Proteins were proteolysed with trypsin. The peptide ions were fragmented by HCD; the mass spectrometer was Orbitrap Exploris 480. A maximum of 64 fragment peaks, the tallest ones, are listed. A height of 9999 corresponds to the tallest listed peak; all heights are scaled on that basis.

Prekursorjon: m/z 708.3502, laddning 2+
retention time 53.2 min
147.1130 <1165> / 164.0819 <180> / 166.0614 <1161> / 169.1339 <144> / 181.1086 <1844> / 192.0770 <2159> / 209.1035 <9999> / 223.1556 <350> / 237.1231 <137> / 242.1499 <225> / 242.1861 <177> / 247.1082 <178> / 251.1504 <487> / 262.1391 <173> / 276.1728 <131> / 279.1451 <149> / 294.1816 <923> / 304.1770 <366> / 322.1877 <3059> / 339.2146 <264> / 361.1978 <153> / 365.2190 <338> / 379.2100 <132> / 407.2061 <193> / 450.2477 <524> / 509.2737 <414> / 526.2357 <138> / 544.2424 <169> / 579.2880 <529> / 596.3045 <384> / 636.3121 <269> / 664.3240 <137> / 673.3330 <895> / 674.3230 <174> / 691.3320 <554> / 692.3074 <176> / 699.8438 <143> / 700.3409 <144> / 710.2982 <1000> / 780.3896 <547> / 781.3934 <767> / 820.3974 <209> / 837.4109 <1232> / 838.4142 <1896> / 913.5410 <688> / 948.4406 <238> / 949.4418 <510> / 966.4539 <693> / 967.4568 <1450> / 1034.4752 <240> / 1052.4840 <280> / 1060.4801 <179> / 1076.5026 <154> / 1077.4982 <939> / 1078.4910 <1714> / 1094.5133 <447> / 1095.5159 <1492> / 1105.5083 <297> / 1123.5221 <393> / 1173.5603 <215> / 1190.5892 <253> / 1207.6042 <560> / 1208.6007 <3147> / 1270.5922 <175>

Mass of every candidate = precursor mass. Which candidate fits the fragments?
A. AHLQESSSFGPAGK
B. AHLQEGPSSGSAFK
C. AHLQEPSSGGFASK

Which one? B, AHLQEGPSSGSAFK. Matched fragment ions of the b and y series: 9 for A, 16 for B and 10 for C.

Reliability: 0.99
Peak labels: 147.1130 [y1] | 181.1086 [a2] | 209.1035 [b2] | 223.1556 [internal HL-CO] | 242.1499 [internal LQ] | 251.1504 [internal HL] | 276.1728 [y2-H2O] | 294.1816 [y2] | 304.1770 [b3-H2O] | 322.1877 [b3] | 365.2190 [y3] | 379.2100 [internal HLQ] | 450.2477 [b4] | 509.2737 [y5] | 579.2880 [b5] | 596.3045 [y6] | 636.3121 [b6] | 664.3240 [y13-NH3^2] | 699.8438 [precursor-NH3^2] | 700.3409 [precursor-NH3^2+i] | 780.3896 [y8] | 820.3974 [b8] | 837.4109 [y9] | 948.4406 [y10-H2O] | 966.4539 [y10] | 1076.5026 [y11-H2O] | 1094.5133 [y11] | 1207.6042 [y12]